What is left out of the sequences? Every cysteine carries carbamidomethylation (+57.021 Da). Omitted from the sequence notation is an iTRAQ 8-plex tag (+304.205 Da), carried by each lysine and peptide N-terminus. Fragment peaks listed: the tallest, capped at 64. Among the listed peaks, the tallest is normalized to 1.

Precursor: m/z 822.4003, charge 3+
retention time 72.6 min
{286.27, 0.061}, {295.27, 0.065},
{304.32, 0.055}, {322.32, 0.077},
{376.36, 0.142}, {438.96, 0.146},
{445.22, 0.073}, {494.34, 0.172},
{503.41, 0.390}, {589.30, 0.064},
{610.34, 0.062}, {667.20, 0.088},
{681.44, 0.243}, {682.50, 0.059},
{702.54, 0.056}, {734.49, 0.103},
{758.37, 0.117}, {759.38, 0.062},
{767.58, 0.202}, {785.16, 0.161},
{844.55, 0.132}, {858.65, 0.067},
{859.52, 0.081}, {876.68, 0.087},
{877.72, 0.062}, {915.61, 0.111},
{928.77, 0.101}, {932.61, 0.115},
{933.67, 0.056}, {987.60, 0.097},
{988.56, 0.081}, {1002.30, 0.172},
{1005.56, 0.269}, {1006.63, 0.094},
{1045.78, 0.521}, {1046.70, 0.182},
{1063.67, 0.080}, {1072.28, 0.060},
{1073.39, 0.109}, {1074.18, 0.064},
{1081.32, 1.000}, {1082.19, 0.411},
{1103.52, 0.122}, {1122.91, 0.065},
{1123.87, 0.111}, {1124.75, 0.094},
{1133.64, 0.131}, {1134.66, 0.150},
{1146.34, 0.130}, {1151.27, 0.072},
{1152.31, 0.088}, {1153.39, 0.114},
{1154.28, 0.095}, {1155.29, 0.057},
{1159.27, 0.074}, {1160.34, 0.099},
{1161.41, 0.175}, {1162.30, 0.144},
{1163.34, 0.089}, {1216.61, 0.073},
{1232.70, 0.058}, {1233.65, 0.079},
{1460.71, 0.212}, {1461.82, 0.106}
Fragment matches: 304.32 = y2 | 589.30 = y4 | 295.27 = y4++ | 1005.56 = y8 | 503.41 = y8++ | 1233.65 = y10 | 667.20 = y11++ | 928.77 = y15++ | 1002.30 = y16++ | 1045.78 = y17++ | 376.36 = b1 | 610.34 = b3 | 681.44 = b4 | 844.55 = b5 | 915.61 = b6 | 1133.64 = b7 | 1232.70 = b8 | 1460.71 = b10 | 1081.32 = b16++ | 1146.34 = b17++ | 286.27 = y2-H2O | 758.37 = y6-NH3 | 859.52 = y7-NH3 | 987.60 = y8-H2O | 1103.52 = y9-NH3 | 1216.61 = y10-NH3 | 438.96 = y7++ or y11-H2O+++ | 682.50 = b4 isotope | 759.38 = y6-NH3 isotope | 1006.63 = y8 isotope | 1461.82 = b10 isotope
Rank 1: ASFAYAW(diox)VLDETGEERER
ID confidence: 90%
PTMs: dioxidation on W7
Chemical formula: C101[13C]7H161N28[15N]O37
Theoretical neutral mass: 2464.1813 Da
Precursor mass error: -0.9 ppm
Matched intensity: 58%
Bonds covered: 12 of 17
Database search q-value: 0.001
Residues whose order the peaks leave open: L9-D10, E11-E14, E15-R16

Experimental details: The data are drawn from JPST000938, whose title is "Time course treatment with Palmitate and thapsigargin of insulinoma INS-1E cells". The biological material was derived from Rattus rattus. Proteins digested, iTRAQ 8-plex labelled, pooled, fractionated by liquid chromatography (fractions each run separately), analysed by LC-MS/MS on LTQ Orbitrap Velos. Recorded for this sample: material: INS-1E insulinoma cells; strain: INS-1E. Protease: trypsin. The instrument in this experiment was LTQ Orbitrap Velos; ions were fragmented by CID. Low-resolution MS/MS; allow 0.5 m/z on fragment masses.